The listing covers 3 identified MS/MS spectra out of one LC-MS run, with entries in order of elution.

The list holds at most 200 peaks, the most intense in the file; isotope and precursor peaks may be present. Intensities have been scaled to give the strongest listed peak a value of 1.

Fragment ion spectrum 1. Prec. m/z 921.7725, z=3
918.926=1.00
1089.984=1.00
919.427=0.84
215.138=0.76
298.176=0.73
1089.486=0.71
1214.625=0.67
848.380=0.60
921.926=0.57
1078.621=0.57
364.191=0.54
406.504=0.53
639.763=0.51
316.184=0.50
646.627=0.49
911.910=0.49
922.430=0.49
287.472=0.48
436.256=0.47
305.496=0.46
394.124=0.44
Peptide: TLTVGNPEDPNTYM(+15.99)GPVIHQASYDK
Conf.: 90%
Lower-ranked matches: none found
Identified fragments:
* 215.138 = b2
* 298.176 = b3-H2O
* 316.184 = b3
* 848.380 = y7
* 918.926 = y16^2
* 919.427 = y16^2 isotope
* 1089.486 = y19^2
* 1089.984 = y19^2 isotope
* 1214.625 = y11

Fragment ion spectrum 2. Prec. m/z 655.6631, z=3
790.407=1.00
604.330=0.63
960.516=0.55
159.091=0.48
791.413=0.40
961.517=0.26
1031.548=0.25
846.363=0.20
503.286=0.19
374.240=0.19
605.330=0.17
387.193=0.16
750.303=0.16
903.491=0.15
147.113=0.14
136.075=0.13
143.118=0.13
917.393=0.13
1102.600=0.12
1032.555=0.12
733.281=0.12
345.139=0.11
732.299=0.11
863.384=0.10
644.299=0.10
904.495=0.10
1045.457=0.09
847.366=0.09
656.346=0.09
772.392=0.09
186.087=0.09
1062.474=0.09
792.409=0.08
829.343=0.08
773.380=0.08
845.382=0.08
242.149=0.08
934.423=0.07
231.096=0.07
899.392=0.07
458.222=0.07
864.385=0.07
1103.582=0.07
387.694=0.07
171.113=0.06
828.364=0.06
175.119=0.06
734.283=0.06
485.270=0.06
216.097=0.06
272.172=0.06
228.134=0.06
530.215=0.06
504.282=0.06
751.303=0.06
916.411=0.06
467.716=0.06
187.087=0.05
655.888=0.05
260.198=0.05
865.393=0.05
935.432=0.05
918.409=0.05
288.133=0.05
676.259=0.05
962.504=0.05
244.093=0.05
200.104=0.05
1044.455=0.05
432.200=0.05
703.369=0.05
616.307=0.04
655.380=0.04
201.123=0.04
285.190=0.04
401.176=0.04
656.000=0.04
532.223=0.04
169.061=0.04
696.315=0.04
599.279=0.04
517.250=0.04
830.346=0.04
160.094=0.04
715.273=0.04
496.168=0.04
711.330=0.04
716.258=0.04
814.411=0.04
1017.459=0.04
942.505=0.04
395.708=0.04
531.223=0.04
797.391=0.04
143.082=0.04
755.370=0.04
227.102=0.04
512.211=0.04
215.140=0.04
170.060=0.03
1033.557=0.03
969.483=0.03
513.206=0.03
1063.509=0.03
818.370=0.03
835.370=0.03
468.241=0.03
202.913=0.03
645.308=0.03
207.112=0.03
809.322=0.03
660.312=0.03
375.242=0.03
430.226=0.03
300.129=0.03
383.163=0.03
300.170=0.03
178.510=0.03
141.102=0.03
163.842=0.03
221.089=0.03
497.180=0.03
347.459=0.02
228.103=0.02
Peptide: ANNTEYGLAAGLWTENLK
Conf.: 99%
Lower-ranked matches: none found
Identified fragments:
* 136.075 = immonium Y
* 143.082 = internal-AA
* 143.118 = internal-GL-CO
* 147.113 = y1
* 159.091 = immonium W
* 160.094 = immonium W isotope
* 169.061 = b2-NH3
* 171.113 = internal-GL
* 186.087 = b2
* 200.104 = internal-AAG
* 216.097 = internal-NT
* 228.134 = internal-NL
* 231.096 = internal-TE
* 242.149 = internal-GLA
* 244.093 = internal-EN
* 260.198 = y2
* 288.133 = internal-WT
* 300.129 = b3
* 300.170 = internal-LW
* 345.139 = internal-NTE
* 374.240 = y3
* 375.242 = y3 isotope
* 383.163 = b4-H2O
* 387.193 = y6-NH3^2
* 387.694 = y6-NH3^2 isotope
* 395.708 = y6^2
* 401.176 = b4
* 458.222 = internal-TENL
* 485.270 = y4-H2O
* 503.286 = y4
* 512.211 = b5-H2O
* 530.215 = b5
* 531.223 = b5 isotope
* 604.330 = y5
* 605.330 = y5 isotope
* 676.259 = b6-NH3
* 732.299 = b7-H2O
* 733.281 = b7-NH3
* 734.283 = b7-NH3 isotope
* 750.303 = b7
* 751.303 = b7 isotope
* 772.392 = y6-H2O
* 773.380 = y6-NH3
* 790.407 = y6
* 791.413 = y6 isotope
* 845.382 = b8-H2O
* 846.363 = b8-NH3
* 847.366 = b8-NH3 isotope
* 863.384 = b8
* 864.385 = b8 isotope
* 865.393 = b8 2nd isotope
* 903.491 = y7
* 904.495 = y7 isotope
* 916.411 = b9-H2O
* 917.393 = b9-NH3
* 934.423 = b9
* 935.432 = b9 isotope
* 942.505 = y8-H2O
* 960.516 = y8
* 961.517 = y8 isotope
* 1031.548 = y9
* 1032.555 = y9 isotope
* 1033.557 = y9 2nd isotope
* 1045.457 = b11-NH3
* 1062.474 = b11

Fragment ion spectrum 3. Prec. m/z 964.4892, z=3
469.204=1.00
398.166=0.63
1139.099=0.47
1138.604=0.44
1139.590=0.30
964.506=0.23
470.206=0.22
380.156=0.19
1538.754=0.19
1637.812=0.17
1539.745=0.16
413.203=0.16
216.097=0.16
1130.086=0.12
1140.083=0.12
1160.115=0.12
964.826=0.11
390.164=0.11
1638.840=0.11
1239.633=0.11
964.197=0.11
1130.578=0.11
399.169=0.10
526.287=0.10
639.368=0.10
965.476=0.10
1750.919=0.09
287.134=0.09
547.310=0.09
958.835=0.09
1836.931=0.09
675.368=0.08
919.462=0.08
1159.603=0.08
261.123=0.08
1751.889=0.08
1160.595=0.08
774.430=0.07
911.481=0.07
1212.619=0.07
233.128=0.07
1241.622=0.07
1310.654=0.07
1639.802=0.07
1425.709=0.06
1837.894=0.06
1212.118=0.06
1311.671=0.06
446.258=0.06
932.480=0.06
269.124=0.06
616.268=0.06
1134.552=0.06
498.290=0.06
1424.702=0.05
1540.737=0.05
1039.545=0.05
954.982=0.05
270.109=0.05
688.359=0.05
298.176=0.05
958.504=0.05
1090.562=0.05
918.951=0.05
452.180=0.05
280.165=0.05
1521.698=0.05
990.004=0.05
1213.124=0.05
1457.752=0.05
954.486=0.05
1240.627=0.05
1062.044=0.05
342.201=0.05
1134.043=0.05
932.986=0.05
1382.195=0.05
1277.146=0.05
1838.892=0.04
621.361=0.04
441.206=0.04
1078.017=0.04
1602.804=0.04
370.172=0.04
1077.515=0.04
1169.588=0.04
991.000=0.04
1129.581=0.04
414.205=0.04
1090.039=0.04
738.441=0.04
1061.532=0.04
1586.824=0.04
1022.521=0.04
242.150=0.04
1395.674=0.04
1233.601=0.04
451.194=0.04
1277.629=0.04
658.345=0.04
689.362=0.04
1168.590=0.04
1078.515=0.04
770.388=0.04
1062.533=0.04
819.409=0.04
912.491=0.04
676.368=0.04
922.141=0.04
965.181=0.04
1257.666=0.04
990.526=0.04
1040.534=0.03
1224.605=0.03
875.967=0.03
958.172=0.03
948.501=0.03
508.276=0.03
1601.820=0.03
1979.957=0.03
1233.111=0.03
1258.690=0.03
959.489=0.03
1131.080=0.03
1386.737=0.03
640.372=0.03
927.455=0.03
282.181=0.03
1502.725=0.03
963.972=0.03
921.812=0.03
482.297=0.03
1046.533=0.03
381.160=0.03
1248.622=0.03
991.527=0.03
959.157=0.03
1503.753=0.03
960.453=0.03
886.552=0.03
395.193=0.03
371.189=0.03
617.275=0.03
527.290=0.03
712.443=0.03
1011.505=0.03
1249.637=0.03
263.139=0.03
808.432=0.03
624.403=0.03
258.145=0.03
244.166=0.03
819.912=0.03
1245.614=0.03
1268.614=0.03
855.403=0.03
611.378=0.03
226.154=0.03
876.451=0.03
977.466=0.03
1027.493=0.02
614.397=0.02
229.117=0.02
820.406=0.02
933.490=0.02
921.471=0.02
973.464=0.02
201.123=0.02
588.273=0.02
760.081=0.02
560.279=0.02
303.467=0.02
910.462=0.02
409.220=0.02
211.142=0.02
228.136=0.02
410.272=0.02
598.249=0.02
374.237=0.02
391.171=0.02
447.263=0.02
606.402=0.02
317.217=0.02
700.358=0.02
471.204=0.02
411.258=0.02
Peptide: (-17.03)-QASQAFPSIDILVNNAAEQHVQTGIEK
Conf.: 99%
Lower-ranked matches: none found
Identified fragments:
* 201.123 = internal-SI
* 216.097 = internal-SQ
* 229.117 = internal-ID
* 258.145 = y2-H2O
* 269.124 = internal-ASQ-H2O
* 270.109 = b3
* 280.165 = internal-PSI-H2O
* 287.134 = internal-ASQ
* 298.176 = internal-PSI
* 342.201 = internal-IDI
* 370.172 = a4
* 380.156 = b4-H2O
* 381.160 = b4-H2O isotope
* 398.166 = b4
* 399.169 = b4 isotope
* 413.203 = internal-PSID
* 414.205 = internal-PSID isotope
* 441.206 = a5
* 446.258 = y4
* 447.263 = y4 isotope
* 451.194 = b5-H2O
* 452.180 = b5-NH3
* 469.204 = b5
* 470.206 = b5 isotope
* 526.287 = internal-PSIDI
* 527.290 = internal-PSIDI isotope
* 547.310 = y5
* 588.273 = a6
* 598.249 = b6-H2O
* 616.268 = b6
* 617.275 = b6 isotope
* 639.368 = internal-PSIDIL
* 640.372 = internal-PSIDIL isotope
* 658.345 = y6-NH3
* 675.368 = y6
* 676.368 = y6 isotope
* 774.430 = y7
* 819.409 = y15^2
* 819.912 = y15^2 isotope
* 875.967 = y16^2
* 911.481 = y8
* 912.491 = y8 isotope
* 932.480 = y17^2
* 932.986 = y17^2 isotope
* 933.490 = y17^2 2nd isotope
* 990.004 = y18^2
* 1022.521 = y9-NH3
* 1039.545 = y9
* 1046.533 = y19^2
* 1129.581 = y21-H2O^2
* 1130.086 = y21-NH3^2
* 1138.604 = y21^2
* 1139.099 = y21^2 isotope
* 1139.590 = y21^2 2nd isotope
* 1140.083 = y21^2 3rd isotope
* 1168.590 = y10
* 1169.588 = y10 isotope
* 1212.118 = y22^2
* 1212.619 = y22^2 isotope
* 1213.124 = y22^2 2nd isotope
* 1239.633 = y11
* 1240.627 = y11 isotope
* 1241.622 = y11 2nd isotope
* 1310.654 = y12
* 1382.195 = y26-NH3^2
* 1424.702 = y13
* 1425.709 = y13 isotope
* 1521.698 = y14-NH3
* 1538.754 = y14
* 1539.745 = y14 isotope
* 1540.737 = y14 2nd isotope
* 1637.812 = y15
* 1750.919 = y16

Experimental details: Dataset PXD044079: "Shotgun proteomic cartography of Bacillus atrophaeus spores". Sample species: Bacillus atrophaeus ATCC 9372. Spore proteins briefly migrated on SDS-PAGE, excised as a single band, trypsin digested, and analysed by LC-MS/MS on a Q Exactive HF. The proteins underwent trypsin digestion. Analysis was carried out on Q Exactive HF.